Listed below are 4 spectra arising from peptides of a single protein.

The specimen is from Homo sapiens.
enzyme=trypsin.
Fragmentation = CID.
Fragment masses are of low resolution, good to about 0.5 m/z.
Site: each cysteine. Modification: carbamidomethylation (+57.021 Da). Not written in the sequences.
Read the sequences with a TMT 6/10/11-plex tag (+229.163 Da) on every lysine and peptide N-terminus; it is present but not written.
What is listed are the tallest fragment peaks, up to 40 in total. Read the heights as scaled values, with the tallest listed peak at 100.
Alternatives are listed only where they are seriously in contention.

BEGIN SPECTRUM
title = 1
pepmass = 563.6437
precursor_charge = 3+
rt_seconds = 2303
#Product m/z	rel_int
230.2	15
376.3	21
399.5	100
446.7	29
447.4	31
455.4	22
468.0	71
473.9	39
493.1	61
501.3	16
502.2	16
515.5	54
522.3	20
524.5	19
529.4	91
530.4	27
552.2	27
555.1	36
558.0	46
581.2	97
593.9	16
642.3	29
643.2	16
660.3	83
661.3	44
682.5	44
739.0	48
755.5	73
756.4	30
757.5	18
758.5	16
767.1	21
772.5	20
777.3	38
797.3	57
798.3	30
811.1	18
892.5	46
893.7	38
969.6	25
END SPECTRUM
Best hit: LADIIHHWNANR - almost certain
Assigned peaks: 660.3 is y5 | 797.3 is y6 | 399.5 is y6(2+) | 468.0 is y7(2+) | 524.5 is y8(2+) | 581.2 is y9(2+) | 529.4 is b3 | 642.3 is b4 | 755.5 is b5 | 892.5 is b6 | 446.7 is b6(2+) | 515.5 is b7(2+) | 501.3 is a3 | 530.4 is b3 isotope | 661.3 is y5 isotope | 756.4 is b5 isotope | 798.3 is y6 isotope

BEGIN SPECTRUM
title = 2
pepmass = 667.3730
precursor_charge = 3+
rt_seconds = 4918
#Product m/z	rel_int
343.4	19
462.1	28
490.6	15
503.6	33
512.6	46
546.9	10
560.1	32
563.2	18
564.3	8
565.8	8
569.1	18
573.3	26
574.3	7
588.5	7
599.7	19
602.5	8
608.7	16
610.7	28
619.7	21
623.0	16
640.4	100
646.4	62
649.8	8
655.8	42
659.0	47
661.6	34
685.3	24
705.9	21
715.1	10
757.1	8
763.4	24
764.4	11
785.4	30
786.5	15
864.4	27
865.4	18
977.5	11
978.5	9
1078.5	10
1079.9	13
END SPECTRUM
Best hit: IDDVLHTLTGAM(ox)SLLR - almost certain
Assigned peaks: 763.4 is y7 | 864.4 is y8 | 977.5 is y9 | 1078.5 is y10 | 608.7 is y11(2+) | 343.4 is b1 | 573.3 is b3 | 785.4 is b5 | 462.1 is b6(2+) | 512.6 is b7(2+) | 569.1 is b8(2+) | 619.7 is b9(2+) | 757.1 is b12(2+) | 661.6 is precursor-H2O(3+) | 574.3 is b3 isotope | 764.4 is y7 isotope | 786.5 is b5 isotope | 865.4 is y8 isotope | 978.5 is y9 isotope

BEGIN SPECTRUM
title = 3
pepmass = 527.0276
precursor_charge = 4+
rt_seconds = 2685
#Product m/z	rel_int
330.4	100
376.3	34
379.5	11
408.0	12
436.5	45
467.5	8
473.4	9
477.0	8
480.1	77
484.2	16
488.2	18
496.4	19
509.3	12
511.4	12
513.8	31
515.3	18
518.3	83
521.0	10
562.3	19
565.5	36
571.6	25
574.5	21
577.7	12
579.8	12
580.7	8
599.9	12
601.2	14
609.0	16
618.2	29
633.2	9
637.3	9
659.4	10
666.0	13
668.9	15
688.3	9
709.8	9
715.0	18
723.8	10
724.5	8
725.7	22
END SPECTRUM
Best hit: EELSSGDSLSPDPWK - almost certain
Assigned peaks: 376.3 is y1 | 562.3 is y2 | 659.4 is y3 | 330.4 is y3(2+) | 436.5 is y5(2+) | 480.1 is y6(2+) | 579.8 is y8(2+) | 637.3 is y9(2+) | 666.0 is y10(2+) | 488.2 is b2 | 601.2 is b3 | 688.3 is b4 | 574.5 is b9(2+) | 723.8 is b12(2+) | 565.5 is b9-H2O(2+)

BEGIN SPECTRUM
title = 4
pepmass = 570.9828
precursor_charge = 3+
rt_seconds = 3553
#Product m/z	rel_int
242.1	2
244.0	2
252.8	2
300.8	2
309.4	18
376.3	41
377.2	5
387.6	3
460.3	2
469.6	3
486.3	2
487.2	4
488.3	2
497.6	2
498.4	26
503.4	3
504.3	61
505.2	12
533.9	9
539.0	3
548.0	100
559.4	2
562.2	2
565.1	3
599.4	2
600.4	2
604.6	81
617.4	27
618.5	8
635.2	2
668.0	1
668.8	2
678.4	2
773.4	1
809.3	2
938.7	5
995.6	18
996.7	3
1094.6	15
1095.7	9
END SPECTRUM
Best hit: MVSMMEGVIQK - almost certain
Assigned peaks: 376.3 is y1 | 504.3 is y2 | 252.8 is y2(2+) | 617.4 is y3 | 309.4 is y3(2+) | 773.4 is y5 | 387.6 is y5(2+) | 460.3 is b2 | 678.4 is b4 | 809.3 is b5 | 938.7 is b6 | 469.6 is b6(2+) | 995.6 is b7 | 498.4 is b7(2+) | 1094.6 is b8 | 548.0 is b8(2+) | 604.6 is b9(2+) | 486.3 is y2-H2O | 487.2 is y2-NH3 | 539.0 is b8-H2O(2+) | 565.1 is precursor-H2O(3+) | 377.2 is y1 isotope | 488.3 is y2-NH3 isotope | 505.2 is y2 isotope | 618.5 is y3 isotope | 996.7 is b7 isotope | 1095.7 is b8 isotope

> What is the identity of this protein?
Afadin (AFDN, P55196).